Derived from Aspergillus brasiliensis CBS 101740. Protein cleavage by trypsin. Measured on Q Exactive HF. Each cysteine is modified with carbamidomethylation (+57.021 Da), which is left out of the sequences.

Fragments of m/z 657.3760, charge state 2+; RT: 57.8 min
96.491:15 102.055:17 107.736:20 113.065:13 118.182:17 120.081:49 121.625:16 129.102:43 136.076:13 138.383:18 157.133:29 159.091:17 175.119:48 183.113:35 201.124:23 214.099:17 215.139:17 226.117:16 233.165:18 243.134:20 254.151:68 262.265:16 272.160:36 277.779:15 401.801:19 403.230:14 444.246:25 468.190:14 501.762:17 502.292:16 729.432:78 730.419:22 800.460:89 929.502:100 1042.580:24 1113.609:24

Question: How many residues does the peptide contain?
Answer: Peptide length = 13 residues.

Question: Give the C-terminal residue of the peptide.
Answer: It is arginine (R).

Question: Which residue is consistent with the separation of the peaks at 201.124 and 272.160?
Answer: Between the peaks lies a gap of 71.036, matching alanine (A), for which the residue mass is 71.037.

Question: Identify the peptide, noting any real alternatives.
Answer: ISALEAAGVVVER (very strong, 99%)

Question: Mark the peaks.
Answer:
102.055	imm E
175.119	y1
183.113	b2-H2O
201.124	b2
215.139	internal LE-CO
243.134	internal LE
254.151	b3-H2O
272.160	b3
403.230	y3
502.292	y4
729.432	y7
800.460	y8
929.502	y9
1042.580	y10
1113.609	y11

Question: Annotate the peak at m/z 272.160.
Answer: The peak at m/z 272.160 belongs to b3, i.e. the first 3 residues (ISA), charge 1+.

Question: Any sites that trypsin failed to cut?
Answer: It has none.

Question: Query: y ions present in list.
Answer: y1, y3, y4, y7, y8, y9, y10 and y11.